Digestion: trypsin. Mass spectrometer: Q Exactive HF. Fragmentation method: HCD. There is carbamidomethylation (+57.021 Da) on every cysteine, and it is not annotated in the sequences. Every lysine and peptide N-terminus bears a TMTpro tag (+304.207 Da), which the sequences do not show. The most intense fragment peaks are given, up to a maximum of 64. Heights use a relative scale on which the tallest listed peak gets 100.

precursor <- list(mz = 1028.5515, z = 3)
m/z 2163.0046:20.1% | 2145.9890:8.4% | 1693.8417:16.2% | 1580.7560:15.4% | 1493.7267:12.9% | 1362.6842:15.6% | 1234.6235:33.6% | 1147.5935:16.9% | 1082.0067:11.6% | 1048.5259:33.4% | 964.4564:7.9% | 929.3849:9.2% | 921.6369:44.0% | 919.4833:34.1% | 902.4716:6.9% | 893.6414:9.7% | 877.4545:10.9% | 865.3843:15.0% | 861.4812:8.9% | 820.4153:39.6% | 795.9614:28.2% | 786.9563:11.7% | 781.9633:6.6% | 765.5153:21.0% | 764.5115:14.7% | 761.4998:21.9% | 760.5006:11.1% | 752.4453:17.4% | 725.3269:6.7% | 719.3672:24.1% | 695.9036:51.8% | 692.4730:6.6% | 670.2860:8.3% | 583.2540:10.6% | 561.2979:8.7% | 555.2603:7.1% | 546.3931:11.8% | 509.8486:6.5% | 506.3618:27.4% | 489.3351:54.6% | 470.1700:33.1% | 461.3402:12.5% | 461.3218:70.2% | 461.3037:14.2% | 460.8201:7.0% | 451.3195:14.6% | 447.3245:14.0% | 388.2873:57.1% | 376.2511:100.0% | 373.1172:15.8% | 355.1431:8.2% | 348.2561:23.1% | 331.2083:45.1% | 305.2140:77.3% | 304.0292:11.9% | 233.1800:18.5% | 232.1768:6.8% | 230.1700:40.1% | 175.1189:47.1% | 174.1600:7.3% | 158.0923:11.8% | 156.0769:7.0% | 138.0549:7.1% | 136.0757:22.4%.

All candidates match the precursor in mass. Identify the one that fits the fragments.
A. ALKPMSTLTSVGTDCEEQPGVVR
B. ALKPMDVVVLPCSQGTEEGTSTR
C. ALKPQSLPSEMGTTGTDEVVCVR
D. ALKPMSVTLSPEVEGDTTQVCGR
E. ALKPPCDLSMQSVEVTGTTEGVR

E fits best.

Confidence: 0.99
Assigned peaks: 175.12: y(1) | 331.21: y(3) | 561.30: y(5) | 719.37: y(7) | 820.42: y(8) | 919.48: y(9) | 1048.53: y(10) | 1147.59: y(11) | 1234.62: y(12) | 1362.68: y(13) | 1493.73: y(14) | 1580.76: y(15) | 1693.84: y(16) | 2163.00: y(20) | 1082.01: y(20) 2+ | 376.25: b(1) | 489.34: b(2) | 921.64: b(3) | 461.32: b(3) 2+ | 509.85: b(4) 2+ | 695.90: b(7) 2+ | 752.45: b(8) 2+ | 795.96: b(9) 2+ | 861.48: b(10) 2+ | 158.09: y(1)-NH3 | 2145.99: y(20)-NH3 | 786.96: b(9)-H2O 2+ | 348.26: a(1) | 461.34: a(2) | 893.64: a(3) | 355.14: int(PPC) | 373.12: int(PCD) | 470.17: int(PPCD) | 546.39: int(LK) | 583.25: int(PPCDL) | 670.29: int(PPCDLS) | 305.21: tag ion